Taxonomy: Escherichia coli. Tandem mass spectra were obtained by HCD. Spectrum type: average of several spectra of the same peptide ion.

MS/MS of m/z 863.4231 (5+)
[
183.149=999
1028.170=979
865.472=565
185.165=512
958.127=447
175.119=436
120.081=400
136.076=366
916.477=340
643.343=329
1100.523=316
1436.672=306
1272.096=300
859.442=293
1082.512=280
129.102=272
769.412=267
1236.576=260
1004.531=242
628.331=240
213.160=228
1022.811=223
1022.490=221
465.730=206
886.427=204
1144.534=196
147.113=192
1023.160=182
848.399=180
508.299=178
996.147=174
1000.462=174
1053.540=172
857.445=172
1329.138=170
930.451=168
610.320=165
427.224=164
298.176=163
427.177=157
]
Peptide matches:
1) QDTVLASNTSTIPISELANALERPENFC[Carbamidomethyl]GMHFFNPVHR (90%)
Modifications: carbamidomethylation on C28
Molecular formula: C188H290N54O59S2
Bonds covered: 11 of 37
Source protein: Fatty acid oxidation complex subunit alpha (fadB, P21177)
Location: 420-457
Identified fragments: 120.08 imm(F), 175.12 y1, 185.17 int VL-CO, 213.16 int VL, 298.18 int PIS, 427.22 int PISE, 508.30 y4, 610.32 b6-H2O, 628.33 b6, 769.41 y6, 848.40 y21(3+), 916.48 y7, 930.45 b9, 958.13 y24(3+), 1000.46 b10-NH3, 1028.17 y26(3+), 1053.54 y8, 1100.52 b11-H2O, 1236.58 y20(2+), 1272.10 y21(2+), 1436.67 y24(2+)